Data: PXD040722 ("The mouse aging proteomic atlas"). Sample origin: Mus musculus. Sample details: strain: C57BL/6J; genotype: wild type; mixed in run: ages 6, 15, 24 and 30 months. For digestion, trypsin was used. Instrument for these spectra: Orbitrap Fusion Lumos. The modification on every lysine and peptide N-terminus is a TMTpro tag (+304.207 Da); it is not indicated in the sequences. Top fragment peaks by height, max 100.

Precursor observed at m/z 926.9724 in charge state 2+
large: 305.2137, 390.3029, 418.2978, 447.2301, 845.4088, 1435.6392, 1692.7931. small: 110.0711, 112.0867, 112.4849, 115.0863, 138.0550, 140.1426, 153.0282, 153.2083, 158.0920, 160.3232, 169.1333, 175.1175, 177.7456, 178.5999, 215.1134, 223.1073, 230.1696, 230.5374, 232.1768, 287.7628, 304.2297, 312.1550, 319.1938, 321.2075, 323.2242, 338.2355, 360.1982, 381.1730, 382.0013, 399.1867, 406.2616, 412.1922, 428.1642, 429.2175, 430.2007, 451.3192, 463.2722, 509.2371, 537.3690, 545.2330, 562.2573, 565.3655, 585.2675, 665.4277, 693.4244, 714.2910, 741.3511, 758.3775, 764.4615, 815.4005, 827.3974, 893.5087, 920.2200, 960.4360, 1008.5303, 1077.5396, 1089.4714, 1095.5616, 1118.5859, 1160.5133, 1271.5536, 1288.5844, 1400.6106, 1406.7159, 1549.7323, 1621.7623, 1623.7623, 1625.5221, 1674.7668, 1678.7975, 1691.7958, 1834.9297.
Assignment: LFQAEDSPVDSQGR
Estimated probability: 99%
Molecular formula: C73[13C]7H126N20[15N]2O28; Monoisotopic mass: 1851.9287 Da; Error: +0.8 ppm; Matched intensity: 74%; Bonds covered: 11 of 13; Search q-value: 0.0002; From protein: Importin-13 (Ipo13, Q8K0C1); Location: 149-162; Order taken from the database: P8-V9, Q12-G13
Peaks accounted for: 112.0867 (immonium R-NH3) | 158.0920 (y1-NH3) | 175.1175 (y1) | 215.1134 (y2-NH3) | 305.2137 (cleaved tag) | 312.1550 (int(PVD)) | 360.1982 (y3) | 390.3029 (a1) | 399.1867 (int(DSPV)) | 418.2978 (b1) | 429.2175 (y4-H2O) | 430.2007 (y4-NH3) | 447.2301 (y4) | 537.3690 (a2) | 545.2330 (y5-NH3) | 562.2573 (y5) | 565.3655 (b2) | 665.4277 (a3) | 693.4244 (b3) | 741.3511 (y7-NH3) | 758.3775 (y7) | 764.4615 (b4) | 827.3974 (y8-H2O) | 845.4088 (y8) | 893.5087 (b5) | 960.4360 (y9) | 1008.5303 (b6) | 1089.4714 (y10) | 1095.5616 (b7) | 1160.5133 (y11) | 1271.5536 (y12-NH3) | 1288.5844 (y12) | 1406.7159 (b10) | 1435.6392 (y13)